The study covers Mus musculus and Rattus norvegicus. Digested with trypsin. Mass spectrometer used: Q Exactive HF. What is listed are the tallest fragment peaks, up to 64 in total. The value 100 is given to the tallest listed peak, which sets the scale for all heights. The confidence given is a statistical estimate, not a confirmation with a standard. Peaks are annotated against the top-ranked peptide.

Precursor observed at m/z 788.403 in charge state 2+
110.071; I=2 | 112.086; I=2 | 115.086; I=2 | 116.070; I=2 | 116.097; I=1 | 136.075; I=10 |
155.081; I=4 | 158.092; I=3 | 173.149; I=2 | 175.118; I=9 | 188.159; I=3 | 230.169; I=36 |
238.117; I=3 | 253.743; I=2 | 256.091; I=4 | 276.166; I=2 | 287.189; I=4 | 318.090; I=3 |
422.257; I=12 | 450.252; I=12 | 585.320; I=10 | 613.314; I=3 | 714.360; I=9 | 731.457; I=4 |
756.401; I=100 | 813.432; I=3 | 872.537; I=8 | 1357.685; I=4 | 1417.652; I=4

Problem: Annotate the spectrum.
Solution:
175.12 y1 +R
276.17 y2 +T
287.19 b1 +(tmt)-G
450.25 b2 +Y
613.31 b3 +Y
714.36 b4 +T
813.43 b5 +V
158.09 y1-NH3
422.26 a2
585.32 a3
756.40 parent-CH4SO++
112.09 immonium R-NH3
136.08 immonium Y
230.17 whole tag

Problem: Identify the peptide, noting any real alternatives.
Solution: (tmt)-GYYTVPGM(ox)VSTR
Estimated confidence: secure, 99%

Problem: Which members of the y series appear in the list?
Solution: y1 and y2.

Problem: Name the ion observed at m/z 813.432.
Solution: Ion: b5. m/z: 813.432. Corresponds to the first 5 residues (GYYTV), charge 1+.